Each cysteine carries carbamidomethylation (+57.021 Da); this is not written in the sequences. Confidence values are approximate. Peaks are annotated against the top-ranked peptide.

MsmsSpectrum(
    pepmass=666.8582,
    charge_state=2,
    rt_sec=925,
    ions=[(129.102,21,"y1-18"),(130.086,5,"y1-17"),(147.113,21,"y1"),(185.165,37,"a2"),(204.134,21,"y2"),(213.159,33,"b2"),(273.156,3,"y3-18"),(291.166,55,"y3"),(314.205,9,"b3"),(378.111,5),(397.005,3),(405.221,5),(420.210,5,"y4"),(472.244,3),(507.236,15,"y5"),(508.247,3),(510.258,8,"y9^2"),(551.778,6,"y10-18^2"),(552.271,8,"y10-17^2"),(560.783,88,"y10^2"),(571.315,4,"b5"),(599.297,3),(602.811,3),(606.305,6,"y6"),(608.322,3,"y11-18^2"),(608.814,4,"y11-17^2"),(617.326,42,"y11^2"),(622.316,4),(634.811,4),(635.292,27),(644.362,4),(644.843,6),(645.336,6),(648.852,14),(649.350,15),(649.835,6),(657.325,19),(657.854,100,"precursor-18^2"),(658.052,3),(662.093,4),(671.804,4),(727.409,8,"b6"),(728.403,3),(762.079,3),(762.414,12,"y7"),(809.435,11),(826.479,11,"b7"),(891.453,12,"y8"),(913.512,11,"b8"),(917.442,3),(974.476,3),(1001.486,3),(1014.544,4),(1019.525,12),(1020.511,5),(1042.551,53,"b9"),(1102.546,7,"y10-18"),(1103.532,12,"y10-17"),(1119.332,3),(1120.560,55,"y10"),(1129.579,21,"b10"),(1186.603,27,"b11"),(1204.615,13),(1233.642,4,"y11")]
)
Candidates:
- VLTQERVSESGK (prob. 99%)
Mods: none | Monoisotopic mass: 1331.7045 Da | Precursor error: -2.0 ppm | Share of listed intensity explained: 78% | Cleavages seen: 11 of 11 | Order not shown by the fragments: none

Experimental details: Sample details: run type: standard. Fragmented by HCD. Sample: chemically synthesised peptides.